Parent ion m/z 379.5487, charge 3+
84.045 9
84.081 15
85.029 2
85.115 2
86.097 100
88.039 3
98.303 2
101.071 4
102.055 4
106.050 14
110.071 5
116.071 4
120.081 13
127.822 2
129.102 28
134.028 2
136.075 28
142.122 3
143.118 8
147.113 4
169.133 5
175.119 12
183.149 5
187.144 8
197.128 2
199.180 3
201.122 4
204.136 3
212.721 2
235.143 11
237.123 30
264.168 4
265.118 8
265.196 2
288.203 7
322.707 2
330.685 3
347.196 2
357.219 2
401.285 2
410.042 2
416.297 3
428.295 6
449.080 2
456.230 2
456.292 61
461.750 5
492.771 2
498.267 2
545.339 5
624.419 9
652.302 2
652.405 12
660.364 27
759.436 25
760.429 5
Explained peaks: y1 +R at 175.12 | y2 +L at 288.20 | y3 +K at 416.30 | y4 +E at 545.34 | y5 +D at 660.36 | y5^2 at 330.69 | y6 +V at 759.44 | y7^2 +Y at 461.75 | y4-18^2 at 264.17 | b2-18 at 197.13 | a2 at 187.14 | int TY-28 at 237.12 | int TY at 265.12 | immonium E-18 at 84.05 | immonium K-17 at 84.08 | immonium L/I at 86.10 | immonium D at 88.04 | immonium E at 102.06 | immonium Y at 136.08
First choice: ITYVDEKLR (99%)
Chemical formula: C51H85N13O16 | Calculated monoisotopic mass: 1135.6237 Da | Error: +0.5 ppm | Cleavages seen: 7 of 8 | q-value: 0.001 | Measured neutral mass: 1135.624 Da | Order not fixed by the main ion series: I1-T2

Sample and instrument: Taxonomy: Arabidopsis thaliana. Sample conditions: material: seedlings; time: 14 days; extract: anti-GFP co-immunoprecipitate. For digestion, trypsin was used. Run on Q Exactive. These are deconvoluted peaks, so an ion of higher charge, the precursor included, can appear at its 1+ m/z.